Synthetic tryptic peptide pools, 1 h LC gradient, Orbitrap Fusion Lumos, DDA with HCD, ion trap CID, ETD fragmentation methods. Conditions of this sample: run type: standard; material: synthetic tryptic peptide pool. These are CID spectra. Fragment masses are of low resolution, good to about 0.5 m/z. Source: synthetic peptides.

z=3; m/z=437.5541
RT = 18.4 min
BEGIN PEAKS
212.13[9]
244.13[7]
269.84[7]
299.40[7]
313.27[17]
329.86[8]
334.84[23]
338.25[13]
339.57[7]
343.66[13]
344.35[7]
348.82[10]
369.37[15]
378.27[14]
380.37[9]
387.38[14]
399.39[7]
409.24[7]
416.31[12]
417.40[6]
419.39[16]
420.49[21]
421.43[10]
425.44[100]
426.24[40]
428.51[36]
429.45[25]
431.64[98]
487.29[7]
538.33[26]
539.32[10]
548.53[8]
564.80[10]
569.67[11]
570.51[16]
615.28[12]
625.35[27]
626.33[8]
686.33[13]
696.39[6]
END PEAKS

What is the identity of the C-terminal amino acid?
That is arginine (R).

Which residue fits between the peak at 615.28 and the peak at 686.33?
Measured gap 71.05 versus residue mass 71.04: a match to alanine (A).

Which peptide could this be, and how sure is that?
#1 TNRDGAASLSYR (confidence 99%)

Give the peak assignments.
244.13 → b4 2+
269.84 → y4 2+
313.27 → y5 2+
334.84 → b7-H2O 2+
338.25 → y2
343.66 → b7 2+
348.82 → y6 2+
378.27 → b8-H2O 2+
387.38 → b8 2+
425.44 → y3
431.64 → prec-H2O 3+
538.33 → y4
539.32 → y4 iso1
548.53 → y10 2+
615.28 → b6
625.35 → y5
626.33 → y5 iso1
686.33 → b7
696.39 → y6

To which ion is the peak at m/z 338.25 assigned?
For m/z 338.25, the assignment is y2: the last 2 residues (YR), charge 1+.